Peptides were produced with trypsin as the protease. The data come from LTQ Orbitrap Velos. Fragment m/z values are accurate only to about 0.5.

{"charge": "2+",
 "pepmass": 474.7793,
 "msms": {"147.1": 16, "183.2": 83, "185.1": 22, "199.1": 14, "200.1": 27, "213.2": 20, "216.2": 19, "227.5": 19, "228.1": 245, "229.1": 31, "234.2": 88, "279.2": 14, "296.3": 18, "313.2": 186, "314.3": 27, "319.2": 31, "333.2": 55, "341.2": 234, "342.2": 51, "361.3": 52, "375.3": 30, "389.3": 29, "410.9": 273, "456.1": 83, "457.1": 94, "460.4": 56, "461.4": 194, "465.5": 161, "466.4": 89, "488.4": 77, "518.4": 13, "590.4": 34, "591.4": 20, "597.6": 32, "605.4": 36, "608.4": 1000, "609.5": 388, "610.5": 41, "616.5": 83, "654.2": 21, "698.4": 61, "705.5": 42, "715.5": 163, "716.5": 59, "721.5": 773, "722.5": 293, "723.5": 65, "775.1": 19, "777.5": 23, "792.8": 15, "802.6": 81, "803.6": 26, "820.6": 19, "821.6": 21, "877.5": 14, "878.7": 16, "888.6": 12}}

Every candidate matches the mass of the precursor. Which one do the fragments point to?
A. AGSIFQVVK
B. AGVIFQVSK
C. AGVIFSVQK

The answer is B, AGVIFQVSK. Matches (b and y ions) = 6 for A, 16 for B and 12 for C.

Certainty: high, 99%
Marked peaks: a3 = 200.1, b3 = 228.1, y2 = 234.2, a4 = 313.2, y3 = 333.2, b4 = 341.2, y6++ = 361.3, y7++ = 410.9, a5 = 460.4, y4 = 461.4, b5 = 488.4, y5-H2O = 590.4, y5 = 608.4, y5 isotope = 609.5, b6 = 616.5, b7-NH3 = 698.4, b7 = 715.5, b7 isotope = 716.5, y6 = 721.5, y6 isotope = 722.5, b8 or y7-H2O = 802.6